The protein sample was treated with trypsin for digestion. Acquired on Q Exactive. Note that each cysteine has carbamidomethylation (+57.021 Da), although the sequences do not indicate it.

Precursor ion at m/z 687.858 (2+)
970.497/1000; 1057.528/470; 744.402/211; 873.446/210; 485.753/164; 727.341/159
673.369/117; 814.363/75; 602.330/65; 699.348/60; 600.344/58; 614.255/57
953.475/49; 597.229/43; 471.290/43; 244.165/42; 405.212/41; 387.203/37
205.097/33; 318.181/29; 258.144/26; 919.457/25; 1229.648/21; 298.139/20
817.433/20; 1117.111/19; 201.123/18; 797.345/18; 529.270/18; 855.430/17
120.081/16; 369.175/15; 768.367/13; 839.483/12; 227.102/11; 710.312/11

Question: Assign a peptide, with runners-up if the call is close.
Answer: FGISPEAAMNLPK
Posterior probability: 99%
Other possibilities: nothing close

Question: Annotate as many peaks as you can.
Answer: 120.08: immonium F | 201.12: internal IS | 205.10: b2 | 227.10: internal PE | 244.17: y2 | 258.14: internal GIS | 298.14: internal PEA | 318.18: b3 | 369.18: internal PEAA | 387.20: b4-H2O | 405.21: b4 | 471.29: y4 | 485.75: y9^2 | 529.27: y10^2 | 602.33: y5 | 614.26: internal PEAAMN | 673.37: y6 | 744.40: y7 | 855.43: y8-H2O | 873.45: y8 | 953.48: y9-NH3 | 970.50: y9 | 1057.53: y10

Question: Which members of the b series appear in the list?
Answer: b2, b3 and b4.